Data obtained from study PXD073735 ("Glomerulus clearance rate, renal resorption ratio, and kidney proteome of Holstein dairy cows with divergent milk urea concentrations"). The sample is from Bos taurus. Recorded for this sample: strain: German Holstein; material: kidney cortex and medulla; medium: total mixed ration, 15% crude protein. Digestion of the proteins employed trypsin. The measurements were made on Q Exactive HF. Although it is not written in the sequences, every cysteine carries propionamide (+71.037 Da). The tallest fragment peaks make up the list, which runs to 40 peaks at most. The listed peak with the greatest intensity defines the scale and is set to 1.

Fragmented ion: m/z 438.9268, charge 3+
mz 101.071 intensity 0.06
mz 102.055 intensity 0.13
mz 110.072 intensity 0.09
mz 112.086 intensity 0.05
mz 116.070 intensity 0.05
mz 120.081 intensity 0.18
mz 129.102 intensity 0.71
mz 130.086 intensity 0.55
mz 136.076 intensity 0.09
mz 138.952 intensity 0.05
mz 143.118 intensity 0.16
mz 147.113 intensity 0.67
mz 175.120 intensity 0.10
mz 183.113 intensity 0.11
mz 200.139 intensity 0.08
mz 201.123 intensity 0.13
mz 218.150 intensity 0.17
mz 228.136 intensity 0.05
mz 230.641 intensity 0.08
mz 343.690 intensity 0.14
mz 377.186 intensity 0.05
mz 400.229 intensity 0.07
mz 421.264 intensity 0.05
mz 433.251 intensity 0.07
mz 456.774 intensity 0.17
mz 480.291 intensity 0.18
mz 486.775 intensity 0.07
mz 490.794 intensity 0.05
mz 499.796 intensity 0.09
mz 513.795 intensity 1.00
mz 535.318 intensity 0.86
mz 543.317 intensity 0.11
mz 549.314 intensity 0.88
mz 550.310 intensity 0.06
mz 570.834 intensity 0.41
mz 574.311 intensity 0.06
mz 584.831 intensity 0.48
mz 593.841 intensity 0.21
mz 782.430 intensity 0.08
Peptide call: FRRPELLNAAK (99%)
Modifications: none
Precursor mass error: +1.3 ppm
Share of listed intensity explained: 66%
Backbone bonds with an ion: 7 of 10
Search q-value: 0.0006
Stretches of unproven order: F1-R3, P4-E5
Ion assignments: {"102.055": "imm(E)", "112.086": "imm(R-NH3)", "120.081": "imm(F)", "129.102": "y1-H2O", "130.086": "y1-NH3", "147.113": "y1", "200.139": "y2-H2O", "201.123": "y2-NH3", "218.150": "y2", "228.136": "int. LN", "230.641": "b3^2", "343.690": "b5^2", "400.229": "b6^2", "433.251": "prec-NH3^3", "456.774": "b7^2", "513.795": "b8^2", "549.314": "b9^2", "584.831": "b10^2", "782.430": "b6-NH3"}